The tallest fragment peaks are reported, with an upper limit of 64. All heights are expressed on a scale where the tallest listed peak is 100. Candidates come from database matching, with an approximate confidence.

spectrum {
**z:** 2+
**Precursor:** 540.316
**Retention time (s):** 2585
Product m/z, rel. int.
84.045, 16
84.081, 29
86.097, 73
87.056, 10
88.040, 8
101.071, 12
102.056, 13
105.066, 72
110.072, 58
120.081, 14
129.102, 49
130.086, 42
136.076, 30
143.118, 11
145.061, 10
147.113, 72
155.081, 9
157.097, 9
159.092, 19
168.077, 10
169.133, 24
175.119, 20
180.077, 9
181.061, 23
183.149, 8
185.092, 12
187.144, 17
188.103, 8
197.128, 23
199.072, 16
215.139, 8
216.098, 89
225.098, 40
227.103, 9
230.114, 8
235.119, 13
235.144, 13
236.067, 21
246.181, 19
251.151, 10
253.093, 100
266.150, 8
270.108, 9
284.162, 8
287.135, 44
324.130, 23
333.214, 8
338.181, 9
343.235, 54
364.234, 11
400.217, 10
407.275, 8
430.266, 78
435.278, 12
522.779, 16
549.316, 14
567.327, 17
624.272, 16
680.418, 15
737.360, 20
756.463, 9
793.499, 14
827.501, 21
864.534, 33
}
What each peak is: b2+ 216.098; y4+ 430.266; imm(L/I) 86.097; y1+ 147.113; imm(H) 110.072; y1-H2O+ 129.102; b3+ 287.135; y1-NH3+ 130.086; y8+ 864.534; imm(K-NH3) 84.081; y2+ 246.181; y5+ 567.327; b2-NH3+ 199.072; imm(Q-NH3) 84.045; y6+ 680.418; y5-H2O+ 549.316; y7+ 793.499; internal-HP 235.119; imm(Q) 101.071; internal-PS 185.092; internal-LLH 364.234; internal-LH 251.151; b4+ 400.217; b3-NH3+ 270.108; internal-PS-CO 157.097; y3+ 333.214; a2+ 188.103; y5++ 284.162
Rank 1: SQALLHPSVK [very high, 99%]
Molecular formula: C48H82N14O14
Calculated monoisotopic mass: 1078.6135 Da
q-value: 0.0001

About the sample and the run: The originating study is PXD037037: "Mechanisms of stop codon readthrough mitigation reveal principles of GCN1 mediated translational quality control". Species in the dataset: Caenorhabditis elegans and Homo sapiens. Protein digestion was performed with trypsin. Fragmentation was carried out by HCD, with Q Exactive HF as the instrument.